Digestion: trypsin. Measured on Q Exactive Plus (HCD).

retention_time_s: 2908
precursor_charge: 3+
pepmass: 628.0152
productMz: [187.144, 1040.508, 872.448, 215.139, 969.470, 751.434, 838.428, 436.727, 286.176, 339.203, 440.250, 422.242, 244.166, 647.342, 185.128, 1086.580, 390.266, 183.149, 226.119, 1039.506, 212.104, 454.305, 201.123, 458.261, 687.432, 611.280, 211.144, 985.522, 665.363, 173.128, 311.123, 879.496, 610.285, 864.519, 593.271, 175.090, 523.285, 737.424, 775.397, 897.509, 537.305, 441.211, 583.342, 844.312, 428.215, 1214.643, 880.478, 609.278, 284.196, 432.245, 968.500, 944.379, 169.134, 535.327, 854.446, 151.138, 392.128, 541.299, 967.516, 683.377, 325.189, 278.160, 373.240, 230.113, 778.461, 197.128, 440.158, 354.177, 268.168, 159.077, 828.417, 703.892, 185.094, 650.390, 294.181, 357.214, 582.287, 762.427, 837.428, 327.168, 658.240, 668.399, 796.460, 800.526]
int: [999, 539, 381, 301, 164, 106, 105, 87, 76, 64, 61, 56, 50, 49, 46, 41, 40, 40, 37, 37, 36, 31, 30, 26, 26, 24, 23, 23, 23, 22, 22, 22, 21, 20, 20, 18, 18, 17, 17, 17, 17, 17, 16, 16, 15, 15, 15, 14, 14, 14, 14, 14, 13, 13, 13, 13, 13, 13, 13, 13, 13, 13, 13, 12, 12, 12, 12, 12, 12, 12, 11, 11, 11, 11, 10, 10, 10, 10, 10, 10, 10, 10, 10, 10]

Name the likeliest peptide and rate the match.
{"TIAATPIQTLPQSQSTPK": 0.99}

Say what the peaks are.
183.149,internal-PI-CO
185.128,internal-IA
187.144,a2
197.128,b2-H2O
211.144,internal-PI
212.104,internal-QT-H2O
215.139,b2
226.119,internal-PQ
230.113,internal-QT
244.166,y2
268.168,b3-H2O
286.176,b3
339.203,b4-H2O
357.214,b4
428.215,y8-NH3²⁺
432.245,y4
436.727,y8²⁺
440.250,b5-H2O
441.211,internal-PQSQ
458.261,b5
537.305,b6-H2O
647.342,y6
650.390,b7-H2O
668.399,b7
703.892,y13-H2O²⁺
775.397,y7
796.460,b8
854.446,y8-H2O
872.448,y8
879.496,b9-H2O
880.478,b9-NH3
897.509,b9
967.516,y9-H2O
968.500,y9-NH3
1086.580,y10
1214.643,y11

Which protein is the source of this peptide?
POU domain, class 2, transcription factor 1 (POU2F1, P14859), residues 255 to 272.

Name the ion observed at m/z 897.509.
The ion observed at m/z 897.509 is b9. It represents the first 9 residues (TIAATPIQT), charge 1+.

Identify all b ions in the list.
b2, b3, b4, b5, b7, b8 and b9.